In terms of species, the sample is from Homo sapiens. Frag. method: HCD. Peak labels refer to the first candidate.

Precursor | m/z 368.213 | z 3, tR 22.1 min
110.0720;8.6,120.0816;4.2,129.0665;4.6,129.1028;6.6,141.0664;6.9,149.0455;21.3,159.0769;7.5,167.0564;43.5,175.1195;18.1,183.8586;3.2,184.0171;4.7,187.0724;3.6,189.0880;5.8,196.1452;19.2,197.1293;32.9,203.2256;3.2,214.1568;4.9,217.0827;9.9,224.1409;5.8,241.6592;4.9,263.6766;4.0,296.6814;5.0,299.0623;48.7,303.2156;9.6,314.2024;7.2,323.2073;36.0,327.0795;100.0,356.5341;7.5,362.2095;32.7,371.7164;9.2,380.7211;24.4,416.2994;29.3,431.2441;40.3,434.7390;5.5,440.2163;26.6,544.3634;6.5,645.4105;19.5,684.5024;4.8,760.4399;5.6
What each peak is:
175.12 → y1
189.09 → internal TD-CO
214.16 → a2
217.08 → internal TD
224.14 → b2-H2O
303.22 → y2
314.20 → y5-H2O^2
323.21 → y5^2
362.21 → parent-H2O^3
371.72 → y6-H2O^2
380.72 → y6^2
416.30 → y3
431.24 → y7^2
440.22 → b4-H2O
544.36 → y4
645.41 → y5
760.44 → y6
Sequence: QLTDTQIKR 99%
Mods: none | Molecular formula: C46H83N15O16 | Intensity explained: 45% | Backbone bonds with an ion: 7 of 8